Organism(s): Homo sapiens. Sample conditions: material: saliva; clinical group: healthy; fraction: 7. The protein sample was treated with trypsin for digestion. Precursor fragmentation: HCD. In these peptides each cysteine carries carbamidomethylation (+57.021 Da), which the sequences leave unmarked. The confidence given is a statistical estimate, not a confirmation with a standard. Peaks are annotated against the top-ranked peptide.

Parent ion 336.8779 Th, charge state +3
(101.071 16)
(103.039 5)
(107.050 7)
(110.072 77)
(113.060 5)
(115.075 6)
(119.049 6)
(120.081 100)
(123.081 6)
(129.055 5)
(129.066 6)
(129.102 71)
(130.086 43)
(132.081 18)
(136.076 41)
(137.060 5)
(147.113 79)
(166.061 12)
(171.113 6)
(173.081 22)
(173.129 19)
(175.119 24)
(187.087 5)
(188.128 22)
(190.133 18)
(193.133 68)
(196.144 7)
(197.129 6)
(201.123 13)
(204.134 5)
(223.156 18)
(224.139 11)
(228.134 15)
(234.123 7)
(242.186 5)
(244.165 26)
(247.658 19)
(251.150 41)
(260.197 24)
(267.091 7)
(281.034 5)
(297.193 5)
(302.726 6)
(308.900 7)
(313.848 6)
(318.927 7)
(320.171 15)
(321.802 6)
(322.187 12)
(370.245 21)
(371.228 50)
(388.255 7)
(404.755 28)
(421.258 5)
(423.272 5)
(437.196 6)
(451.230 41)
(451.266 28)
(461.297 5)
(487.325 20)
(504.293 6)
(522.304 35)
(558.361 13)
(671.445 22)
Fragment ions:
147.113 → y1
260.197 → y2
388.255 → y3
487.325 → y4
244.165 → y4^2
558.361 → y5
671.445 → y6
404.755 → y7^2
461.297 → y8^2
201.123 → b2
451.266 → b4
522.304 → b5
129.102 → y1-H2O
130.086 → y1-NH3
242.186 → y2-H2O
370.245 → y3-H2O
371.228 → y3-NH3
320.171 → b3-H2O
504.293 → b5-H2O
173.129 → a2
423.272 → a4
171.113 → internal AV
223.156 → internal LH-CO
228.134 → internal VQ
251.150 → internal LH
322.187 → internal HLA
421.258 → internal HLAV
101.071 → immonium Q
110.072 → immonium H
Interpretation: SLHLAVQLK
Estimated confidence: confident
Alternative assignments: -
Elemental formula: C46H81N13O12 | Error: -0.9 ppm | Matched intensity: 58% | Protein's organism: Homo sapiens | Stretches of unproven order: none